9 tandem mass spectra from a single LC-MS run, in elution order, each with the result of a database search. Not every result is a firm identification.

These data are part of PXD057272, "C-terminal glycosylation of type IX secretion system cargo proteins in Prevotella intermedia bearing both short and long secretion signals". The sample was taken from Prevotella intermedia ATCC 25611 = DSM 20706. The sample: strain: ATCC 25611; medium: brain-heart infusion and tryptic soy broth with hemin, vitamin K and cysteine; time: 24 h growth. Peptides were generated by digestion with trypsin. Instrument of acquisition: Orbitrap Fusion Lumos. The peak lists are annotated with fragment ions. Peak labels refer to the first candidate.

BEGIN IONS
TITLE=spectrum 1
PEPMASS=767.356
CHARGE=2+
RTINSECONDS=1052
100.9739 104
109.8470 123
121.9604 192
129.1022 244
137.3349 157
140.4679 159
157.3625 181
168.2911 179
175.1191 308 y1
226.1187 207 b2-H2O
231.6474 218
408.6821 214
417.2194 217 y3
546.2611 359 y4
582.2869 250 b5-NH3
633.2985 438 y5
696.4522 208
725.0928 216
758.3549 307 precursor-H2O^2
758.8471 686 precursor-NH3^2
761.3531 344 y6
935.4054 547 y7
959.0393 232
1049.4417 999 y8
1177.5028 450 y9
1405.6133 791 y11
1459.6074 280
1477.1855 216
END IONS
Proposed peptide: KDLQNC[+71.0371]QSENQR
P(correct): 0.90

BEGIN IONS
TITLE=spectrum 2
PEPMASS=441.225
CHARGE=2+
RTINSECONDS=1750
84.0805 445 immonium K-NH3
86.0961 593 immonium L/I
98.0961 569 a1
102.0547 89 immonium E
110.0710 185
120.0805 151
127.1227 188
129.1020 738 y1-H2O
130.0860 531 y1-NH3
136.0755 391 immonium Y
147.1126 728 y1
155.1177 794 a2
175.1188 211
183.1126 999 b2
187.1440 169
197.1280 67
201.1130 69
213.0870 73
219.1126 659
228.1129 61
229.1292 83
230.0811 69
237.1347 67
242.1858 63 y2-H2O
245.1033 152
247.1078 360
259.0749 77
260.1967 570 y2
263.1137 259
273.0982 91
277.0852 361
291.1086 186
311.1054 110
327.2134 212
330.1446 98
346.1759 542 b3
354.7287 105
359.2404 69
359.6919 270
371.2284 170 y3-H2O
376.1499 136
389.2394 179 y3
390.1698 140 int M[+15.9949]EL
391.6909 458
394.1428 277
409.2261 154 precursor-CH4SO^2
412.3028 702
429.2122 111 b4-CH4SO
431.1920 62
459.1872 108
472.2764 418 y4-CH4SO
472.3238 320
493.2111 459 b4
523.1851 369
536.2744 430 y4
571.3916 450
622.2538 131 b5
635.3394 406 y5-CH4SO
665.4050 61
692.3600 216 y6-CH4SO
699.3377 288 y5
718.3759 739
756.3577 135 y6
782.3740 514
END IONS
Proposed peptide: [+26.0157]-VGYM[+15.9949]ELK
P(correct): 0.90

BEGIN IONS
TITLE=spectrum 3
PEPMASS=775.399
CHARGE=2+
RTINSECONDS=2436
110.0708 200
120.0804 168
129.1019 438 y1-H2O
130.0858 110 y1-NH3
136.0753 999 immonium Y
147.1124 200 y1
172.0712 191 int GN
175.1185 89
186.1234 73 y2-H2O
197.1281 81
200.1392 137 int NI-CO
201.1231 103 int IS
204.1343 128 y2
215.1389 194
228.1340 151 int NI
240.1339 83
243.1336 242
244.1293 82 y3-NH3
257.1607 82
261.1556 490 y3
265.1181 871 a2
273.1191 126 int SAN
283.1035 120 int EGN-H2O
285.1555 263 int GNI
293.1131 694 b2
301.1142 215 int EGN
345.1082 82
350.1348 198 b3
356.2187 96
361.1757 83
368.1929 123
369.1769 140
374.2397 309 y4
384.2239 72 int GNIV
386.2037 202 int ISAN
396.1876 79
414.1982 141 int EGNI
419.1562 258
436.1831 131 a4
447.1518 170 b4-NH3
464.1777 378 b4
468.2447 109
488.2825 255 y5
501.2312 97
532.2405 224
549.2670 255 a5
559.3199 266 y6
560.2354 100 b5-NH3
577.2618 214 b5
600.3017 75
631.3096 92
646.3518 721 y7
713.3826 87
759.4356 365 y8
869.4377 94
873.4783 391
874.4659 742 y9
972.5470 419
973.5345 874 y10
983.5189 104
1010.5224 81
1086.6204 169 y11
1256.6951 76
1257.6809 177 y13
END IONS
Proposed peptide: YEGNIVN[+0.9840]ISANIGGK
P(correct): 0.95

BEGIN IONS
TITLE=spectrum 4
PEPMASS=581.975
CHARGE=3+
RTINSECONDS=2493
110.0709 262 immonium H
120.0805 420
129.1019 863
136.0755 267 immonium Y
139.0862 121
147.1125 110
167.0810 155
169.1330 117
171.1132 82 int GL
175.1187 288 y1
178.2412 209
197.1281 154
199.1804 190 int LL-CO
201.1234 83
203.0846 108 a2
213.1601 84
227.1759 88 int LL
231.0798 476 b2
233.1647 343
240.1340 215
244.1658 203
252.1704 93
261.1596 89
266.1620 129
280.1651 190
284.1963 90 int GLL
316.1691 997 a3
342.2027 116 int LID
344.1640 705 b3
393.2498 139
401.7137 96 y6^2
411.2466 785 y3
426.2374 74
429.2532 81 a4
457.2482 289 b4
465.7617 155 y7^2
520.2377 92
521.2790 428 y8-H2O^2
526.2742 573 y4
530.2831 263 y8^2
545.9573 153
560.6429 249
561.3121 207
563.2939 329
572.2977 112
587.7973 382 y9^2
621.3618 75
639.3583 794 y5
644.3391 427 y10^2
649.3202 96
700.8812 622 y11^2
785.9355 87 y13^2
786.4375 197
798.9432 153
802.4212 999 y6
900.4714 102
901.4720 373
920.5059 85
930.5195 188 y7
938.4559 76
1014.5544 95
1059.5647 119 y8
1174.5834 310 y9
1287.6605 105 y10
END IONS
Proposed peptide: [+42.0106]-MGLLIDEKYLDHVR
P(correct): 0.90

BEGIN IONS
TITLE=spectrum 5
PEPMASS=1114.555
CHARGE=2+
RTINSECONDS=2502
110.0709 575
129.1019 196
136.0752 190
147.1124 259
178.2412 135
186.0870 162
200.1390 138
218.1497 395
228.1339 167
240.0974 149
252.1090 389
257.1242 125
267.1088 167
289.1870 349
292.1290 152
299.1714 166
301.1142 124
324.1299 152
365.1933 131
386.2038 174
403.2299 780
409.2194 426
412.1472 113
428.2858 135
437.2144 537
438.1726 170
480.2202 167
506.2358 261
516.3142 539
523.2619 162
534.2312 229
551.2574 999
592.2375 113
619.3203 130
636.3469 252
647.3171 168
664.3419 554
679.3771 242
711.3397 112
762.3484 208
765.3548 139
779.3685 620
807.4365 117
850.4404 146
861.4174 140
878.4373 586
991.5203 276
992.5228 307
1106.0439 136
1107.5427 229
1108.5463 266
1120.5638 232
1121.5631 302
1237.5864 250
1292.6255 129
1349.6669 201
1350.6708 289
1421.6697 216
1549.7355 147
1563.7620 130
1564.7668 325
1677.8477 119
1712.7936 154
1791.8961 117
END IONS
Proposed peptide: unidentified

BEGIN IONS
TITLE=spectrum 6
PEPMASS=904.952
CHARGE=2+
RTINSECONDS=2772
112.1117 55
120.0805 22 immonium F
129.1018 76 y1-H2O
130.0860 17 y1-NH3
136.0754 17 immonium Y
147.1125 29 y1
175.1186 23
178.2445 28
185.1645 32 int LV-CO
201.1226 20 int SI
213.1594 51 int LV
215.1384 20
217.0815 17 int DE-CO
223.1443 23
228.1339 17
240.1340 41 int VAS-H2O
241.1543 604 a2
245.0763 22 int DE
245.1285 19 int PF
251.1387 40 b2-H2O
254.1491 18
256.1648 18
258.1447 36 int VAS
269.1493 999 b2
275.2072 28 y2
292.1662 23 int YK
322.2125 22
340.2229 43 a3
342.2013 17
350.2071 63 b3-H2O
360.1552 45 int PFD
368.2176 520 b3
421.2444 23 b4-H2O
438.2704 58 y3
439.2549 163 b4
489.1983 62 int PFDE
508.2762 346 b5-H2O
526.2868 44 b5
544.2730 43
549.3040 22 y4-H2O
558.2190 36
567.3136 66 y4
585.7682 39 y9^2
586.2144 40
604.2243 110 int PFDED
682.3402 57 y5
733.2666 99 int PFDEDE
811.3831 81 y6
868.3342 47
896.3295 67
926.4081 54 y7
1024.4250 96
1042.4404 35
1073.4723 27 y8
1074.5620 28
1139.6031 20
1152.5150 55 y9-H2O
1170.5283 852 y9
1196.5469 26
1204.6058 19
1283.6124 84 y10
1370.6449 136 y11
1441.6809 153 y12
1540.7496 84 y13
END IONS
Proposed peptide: [+26.0157]-ELVASIPFDEDEYKK
P(correct): 0.85

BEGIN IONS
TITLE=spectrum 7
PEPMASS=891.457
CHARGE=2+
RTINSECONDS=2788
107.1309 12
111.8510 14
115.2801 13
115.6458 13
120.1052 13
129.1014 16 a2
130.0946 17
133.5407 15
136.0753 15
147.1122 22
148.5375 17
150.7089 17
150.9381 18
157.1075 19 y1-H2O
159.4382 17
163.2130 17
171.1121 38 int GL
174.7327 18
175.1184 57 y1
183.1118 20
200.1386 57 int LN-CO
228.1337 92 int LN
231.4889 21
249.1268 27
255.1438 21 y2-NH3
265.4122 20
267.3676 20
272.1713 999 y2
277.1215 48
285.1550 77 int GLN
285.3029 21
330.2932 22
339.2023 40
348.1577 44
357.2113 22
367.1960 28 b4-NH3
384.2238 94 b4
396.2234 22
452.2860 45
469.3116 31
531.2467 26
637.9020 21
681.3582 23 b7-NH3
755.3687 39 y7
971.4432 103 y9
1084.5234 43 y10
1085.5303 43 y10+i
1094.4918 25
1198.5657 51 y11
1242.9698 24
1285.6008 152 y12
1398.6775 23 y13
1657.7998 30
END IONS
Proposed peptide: VGLNISNITDID[-18.0106]GTDPR
P(correct): 0.35
Lower-ranked matches: VGLNISNITDIDGTD[-18.0106]PR 0.35; VGLNISNITDIDGT[-18.0106]DPR 0.15

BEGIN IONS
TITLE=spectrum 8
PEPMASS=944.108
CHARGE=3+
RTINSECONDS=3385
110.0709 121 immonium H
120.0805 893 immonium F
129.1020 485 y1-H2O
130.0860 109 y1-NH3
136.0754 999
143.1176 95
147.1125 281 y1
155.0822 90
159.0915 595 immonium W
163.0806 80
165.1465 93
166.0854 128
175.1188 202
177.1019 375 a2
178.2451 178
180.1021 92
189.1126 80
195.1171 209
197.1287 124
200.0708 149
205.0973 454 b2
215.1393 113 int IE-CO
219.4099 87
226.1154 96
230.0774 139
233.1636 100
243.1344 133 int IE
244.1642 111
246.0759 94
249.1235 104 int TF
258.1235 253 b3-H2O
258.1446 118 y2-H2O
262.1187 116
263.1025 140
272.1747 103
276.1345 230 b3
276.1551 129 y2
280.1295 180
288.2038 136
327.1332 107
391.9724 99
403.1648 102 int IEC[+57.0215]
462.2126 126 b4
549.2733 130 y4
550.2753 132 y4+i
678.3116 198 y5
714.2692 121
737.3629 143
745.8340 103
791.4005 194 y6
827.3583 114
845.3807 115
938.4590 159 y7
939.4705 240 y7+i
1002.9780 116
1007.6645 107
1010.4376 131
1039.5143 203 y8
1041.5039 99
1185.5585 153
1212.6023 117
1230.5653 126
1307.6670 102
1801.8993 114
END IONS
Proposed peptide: GFAWLDTGTHDSLSEATTFIEC[+57.0215]IEK as its M+2 isotope
P(correct): 0.90

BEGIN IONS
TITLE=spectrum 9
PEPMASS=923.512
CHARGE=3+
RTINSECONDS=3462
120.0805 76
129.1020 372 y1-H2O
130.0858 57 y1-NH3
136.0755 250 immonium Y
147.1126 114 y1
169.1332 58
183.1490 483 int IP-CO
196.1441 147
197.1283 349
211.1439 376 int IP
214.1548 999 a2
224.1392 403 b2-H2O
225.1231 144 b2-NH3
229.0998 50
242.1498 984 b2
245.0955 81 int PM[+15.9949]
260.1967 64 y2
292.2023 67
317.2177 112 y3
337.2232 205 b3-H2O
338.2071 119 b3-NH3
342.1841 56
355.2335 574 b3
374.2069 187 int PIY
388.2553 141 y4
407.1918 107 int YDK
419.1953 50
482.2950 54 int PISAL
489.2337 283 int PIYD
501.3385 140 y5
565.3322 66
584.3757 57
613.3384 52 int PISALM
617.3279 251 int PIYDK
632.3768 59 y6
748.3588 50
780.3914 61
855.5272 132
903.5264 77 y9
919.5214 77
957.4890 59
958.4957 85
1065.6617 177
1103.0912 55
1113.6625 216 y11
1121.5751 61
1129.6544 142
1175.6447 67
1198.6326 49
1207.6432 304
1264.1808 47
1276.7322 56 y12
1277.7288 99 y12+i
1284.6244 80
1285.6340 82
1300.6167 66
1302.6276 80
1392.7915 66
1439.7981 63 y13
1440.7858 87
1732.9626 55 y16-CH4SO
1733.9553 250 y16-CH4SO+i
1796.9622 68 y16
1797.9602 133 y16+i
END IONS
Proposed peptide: QLIPIYDKPM[+15.9949]IYYPISALMLAGIK as its M+1 isotope
P(correct): 0.45
Lower-ranked matches: QLIPIYDKPM[+15.9949]IYYPISALMIAGIK as its M+1 isotope 0.45